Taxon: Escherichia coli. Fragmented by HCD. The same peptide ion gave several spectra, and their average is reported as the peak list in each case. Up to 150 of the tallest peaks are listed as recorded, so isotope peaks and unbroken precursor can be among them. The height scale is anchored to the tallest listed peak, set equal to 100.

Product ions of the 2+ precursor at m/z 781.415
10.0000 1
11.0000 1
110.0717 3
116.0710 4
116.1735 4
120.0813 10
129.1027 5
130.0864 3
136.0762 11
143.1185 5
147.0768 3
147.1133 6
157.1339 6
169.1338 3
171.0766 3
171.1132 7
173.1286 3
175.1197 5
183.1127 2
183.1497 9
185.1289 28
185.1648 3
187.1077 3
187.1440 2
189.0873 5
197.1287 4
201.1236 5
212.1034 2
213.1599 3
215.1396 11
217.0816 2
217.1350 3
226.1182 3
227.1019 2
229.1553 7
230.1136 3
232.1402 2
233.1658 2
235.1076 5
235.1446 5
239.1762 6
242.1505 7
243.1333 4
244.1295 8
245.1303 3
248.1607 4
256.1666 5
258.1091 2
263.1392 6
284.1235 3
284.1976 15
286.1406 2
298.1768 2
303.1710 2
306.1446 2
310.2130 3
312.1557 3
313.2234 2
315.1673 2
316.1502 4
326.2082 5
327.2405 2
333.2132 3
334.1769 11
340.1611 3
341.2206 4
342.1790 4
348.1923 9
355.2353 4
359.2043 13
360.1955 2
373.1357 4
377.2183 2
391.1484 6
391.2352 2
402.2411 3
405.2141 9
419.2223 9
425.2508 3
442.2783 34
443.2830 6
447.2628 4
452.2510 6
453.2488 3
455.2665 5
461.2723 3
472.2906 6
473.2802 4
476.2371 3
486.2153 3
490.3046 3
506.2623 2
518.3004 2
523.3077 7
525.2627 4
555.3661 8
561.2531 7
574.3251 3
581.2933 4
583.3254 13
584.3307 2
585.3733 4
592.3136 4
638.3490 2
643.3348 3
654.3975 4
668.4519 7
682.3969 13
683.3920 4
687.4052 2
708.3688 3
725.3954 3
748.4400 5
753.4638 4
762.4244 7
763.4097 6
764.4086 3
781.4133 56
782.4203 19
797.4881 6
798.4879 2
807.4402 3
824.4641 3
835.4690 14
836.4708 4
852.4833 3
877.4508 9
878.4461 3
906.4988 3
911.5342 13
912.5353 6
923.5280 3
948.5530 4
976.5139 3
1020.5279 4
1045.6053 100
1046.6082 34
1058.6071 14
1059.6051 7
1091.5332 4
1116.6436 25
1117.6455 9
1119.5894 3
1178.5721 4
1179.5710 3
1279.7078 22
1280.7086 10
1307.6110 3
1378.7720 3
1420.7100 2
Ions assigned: y1+ = 175.1197, y2+ = 232.1402, y4+ = 442.2783, y5+ = 555.3661, y6+ = 668.4519, y7+ = 797.4881, y8+ = 911.5342, y9+ = 1058.6071, b2+ = 189.0873, b4+ = 391.1484, y4-NH3+ = 425.2508, y8-H2O++ = 447.2628, b2-H2O+ = 171.0766, b3-H2O+ = 258.1091, b4-H2O+ = 373.1357, b5-H2O+ = 486.2153, parent++ = 781.4133, imm F = 120.0813, y4+ M+1 = 443.2830, y7+ M+1 = 798.4879, y8+ M+1 = 912.5353, y9+ M+1 = 1059.6051
Top candidate: STSDLFNEIIPLGR
Certainty: very strong, 99%
Modified residues: none
Formula: C69H112N18O23
Matched intensity: 21%
Cleavages seen: 10 of 13
Protein match: Multiple antibiotic resistance protein MarR (marR, P27245)